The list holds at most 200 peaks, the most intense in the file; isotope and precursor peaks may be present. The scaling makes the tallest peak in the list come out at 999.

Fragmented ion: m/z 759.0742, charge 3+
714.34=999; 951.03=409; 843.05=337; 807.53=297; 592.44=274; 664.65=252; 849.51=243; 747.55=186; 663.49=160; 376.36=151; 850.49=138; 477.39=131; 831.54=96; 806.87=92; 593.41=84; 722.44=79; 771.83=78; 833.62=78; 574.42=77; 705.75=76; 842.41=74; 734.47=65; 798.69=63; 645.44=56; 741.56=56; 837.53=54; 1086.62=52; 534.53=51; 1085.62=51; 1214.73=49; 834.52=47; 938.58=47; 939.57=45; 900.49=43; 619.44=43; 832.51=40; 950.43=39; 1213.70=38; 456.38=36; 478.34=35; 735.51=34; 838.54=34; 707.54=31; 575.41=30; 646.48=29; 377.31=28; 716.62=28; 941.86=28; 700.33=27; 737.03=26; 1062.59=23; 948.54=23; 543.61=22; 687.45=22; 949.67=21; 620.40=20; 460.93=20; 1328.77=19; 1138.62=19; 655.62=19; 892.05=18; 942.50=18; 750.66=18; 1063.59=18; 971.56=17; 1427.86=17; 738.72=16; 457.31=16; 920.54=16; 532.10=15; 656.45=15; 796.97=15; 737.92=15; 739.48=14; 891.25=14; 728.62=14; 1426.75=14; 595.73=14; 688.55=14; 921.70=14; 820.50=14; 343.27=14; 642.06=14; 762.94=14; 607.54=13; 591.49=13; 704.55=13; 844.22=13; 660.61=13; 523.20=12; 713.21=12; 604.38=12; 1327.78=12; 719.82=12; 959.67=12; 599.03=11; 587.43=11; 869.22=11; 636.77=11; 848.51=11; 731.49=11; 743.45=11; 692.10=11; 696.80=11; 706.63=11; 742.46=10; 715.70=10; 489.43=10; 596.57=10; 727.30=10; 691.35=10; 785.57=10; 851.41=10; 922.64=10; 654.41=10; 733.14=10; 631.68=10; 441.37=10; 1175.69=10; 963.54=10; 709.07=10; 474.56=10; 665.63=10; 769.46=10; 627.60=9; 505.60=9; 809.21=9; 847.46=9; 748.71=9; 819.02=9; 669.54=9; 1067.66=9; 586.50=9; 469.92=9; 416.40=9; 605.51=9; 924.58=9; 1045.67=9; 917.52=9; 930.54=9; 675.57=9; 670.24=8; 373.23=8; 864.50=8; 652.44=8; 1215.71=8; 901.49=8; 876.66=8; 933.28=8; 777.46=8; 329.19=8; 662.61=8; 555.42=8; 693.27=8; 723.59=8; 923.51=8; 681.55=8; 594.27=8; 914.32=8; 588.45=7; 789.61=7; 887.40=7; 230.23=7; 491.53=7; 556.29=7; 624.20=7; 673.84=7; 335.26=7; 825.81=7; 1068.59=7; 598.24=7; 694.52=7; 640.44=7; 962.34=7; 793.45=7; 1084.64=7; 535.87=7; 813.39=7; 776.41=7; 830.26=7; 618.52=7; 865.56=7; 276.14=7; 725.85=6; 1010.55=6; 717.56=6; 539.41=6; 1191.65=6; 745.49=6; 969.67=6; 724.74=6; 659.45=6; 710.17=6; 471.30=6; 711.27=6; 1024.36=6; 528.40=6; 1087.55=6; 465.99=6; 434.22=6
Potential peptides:
- [+229.1629]-LLYSMTFQNVDAADTK[+229.1629], probability 99%
Molecular formula: C96[13C]8H165N21[15N]2O31S; Theoretical neutral mass: 2274.1972 Da; Precursor error: +1.6 ppm; Protein: Pericentrin (PCNT, O95613); Location: 2080-2095; Observed mass: 2274.201 Da; Order not shown by the fragments: L1-L2, S4-M5
Marked peaks:
mz,ion
376.36,y(1)
377.31,y(1) isotope
456.38,b(2)
477.39,y(2)
478.34,y(2) isotope
574.42,y(3)-H2O
592.44,y(3)
593.41,y(3) isotope
619.44,b(3)
620.40,b(3) isotope
645.44,y(4)-H2O
663.49,y(4)
664.65,b(9)++
714.34,b(10)++
734.47,y(5)
735.51,y(5) isotope
806.87,b(12)++
831.54,y(6)-H2O
833.62,b(13)-H2O++
837.53,b(5)
838.54,b(5) isotope
842.41,b(13)++
849.51,y(6)
850.49,y(6) isotope
938.58,b(6)
948.54,y(7)
1062.59,y(8)
1063.59,y(8) isotope
1085.62,b(7)
1213.70,b(8)

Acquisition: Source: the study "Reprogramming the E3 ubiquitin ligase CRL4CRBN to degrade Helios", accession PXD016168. In terms of species, the sample is from Homo sapiens. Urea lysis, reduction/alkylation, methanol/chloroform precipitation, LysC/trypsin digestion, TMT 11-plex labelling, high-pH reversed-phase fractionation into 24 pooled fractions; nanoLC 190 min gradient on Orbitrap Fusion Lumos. Conditions of this sample: run type: fraction series; strain: Jurkat; material: cells; health: T-cell acute lymphoblastic leukemia cell line; time: 4 hours; tmt channels: vehicle (DMSO) x3, ALV1 1 µM, ALV2 1 µM; fraction: 10. Protease for the digest: trypsin. Peptides were fragmented with CID and the spectra were recorded on Orbitrap Fusion Lumos. Low-resolution MS/MS; allow 0.5 m/z on fragment masses.